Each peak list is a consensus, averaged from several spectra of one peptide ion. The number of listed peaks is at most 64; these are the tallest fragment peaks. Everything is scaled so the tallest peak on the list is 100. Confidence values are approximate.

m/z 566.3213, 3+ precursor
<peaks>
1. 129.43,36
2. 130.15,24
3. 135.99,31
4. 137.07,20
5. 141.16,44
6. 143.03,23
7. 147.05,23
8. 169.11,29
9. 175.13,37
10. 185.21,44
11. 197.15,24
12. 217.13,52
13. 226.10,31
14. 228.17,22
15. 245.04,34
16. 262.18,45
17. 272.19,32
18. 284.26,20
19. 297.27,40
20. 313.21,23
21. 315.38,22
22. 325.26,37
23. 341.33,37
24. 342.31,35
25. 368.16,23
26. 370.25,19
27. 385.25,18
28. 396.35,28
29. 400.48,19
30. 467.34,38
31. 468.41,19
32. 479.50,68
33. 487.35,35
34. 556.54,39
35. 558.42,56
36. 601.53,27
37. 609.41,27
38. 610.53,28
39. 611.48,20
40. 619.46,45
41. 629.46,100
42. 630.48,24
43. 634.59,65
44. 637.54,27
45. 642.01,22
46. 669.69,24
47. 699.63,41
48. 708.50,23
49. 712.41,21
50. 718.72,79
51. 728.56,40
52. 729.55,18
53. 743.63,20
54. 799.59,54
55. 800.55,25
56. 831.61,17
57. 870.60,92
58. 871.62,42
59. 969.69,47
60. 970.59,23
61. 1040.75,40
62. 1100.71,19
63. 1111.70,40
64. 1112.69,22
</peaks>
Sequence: FNPAGVAAVAAVAASKPR
Confidence in the match: 0.99
Modified residues: none
Calculated monoisotopic mass: 1695.9420 Da
Intensity explained: 48%
Cleavages seen: 12 of 17
Matched peaks: y1 (175.13), y2 (272.19), y5 (558.42), y6 (629.46), y6^2 (315.38), y7 (728.56), y8 (799.59), y9 (870.60), y10 (969.69), y11 (1040.75), y12 (1111.70), y12^2 (556.54), y14^2 (634.59), y16^2 (718.72), y16^3 (479.50), b2 (262.18), y3 or y8^2 (400.48), y4 or b5 (487.35), y6 isotope (630.48), y7 isotope (729.55), y8 isotope (800.55), y9 isotope (871.62), y10 isotope (970.59), y12 isotope (1112.69)

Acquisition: The specimen is from Zea mays. Peptides were fragmented with HCD. MS2 resolution: low (0.5 m/z tolerance).